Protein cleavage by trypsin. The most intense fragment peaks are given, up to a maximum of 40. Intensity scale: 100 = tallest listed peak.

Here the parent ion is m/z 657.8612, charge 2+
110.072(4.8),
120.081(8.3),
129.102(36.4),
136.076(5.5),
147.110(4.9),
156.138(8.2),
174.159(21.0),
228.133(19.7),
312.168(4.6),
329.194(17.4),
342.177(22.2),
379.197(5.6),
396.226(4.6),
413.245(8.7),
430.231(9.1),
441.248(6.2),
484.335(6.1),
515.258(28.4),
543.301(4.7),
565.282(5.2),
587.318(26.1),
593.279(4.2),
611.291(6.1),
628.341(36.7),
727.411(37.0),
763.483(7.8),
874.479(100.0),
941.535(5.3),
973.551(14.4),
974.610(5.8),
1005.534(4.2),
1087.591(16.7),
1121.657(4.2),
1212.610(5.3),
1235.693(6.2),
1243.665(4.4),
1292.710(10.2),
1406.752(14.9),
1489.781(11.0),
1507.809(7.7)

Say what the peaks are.
imm(F) (120.08), b(2) (228.13), y(3)-NH3 (312.17), y(3) (329.19), b(3) (342.18), b(4) (441.25), y(5) (515.26), y(6) (628.34), y(7) (727.41), y(8) (874.48), y(9) (973.55), y(10) (1087.59)

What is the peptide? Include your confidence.
- LNNVFVIGEPGR (almost certain, 99%)

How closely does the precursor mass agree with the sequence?
Theoretical m/z 657.8619; mass error -1.0 ppm.

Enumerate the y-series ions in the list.
y3, y5, y6, y7, y8, y9 and y10.

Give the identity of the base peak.
That peak, m/z 874.479, is y(8): the last 8 residues (FVIGEPGR), charge 1+.

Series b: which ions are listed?
b2, b3 and b4.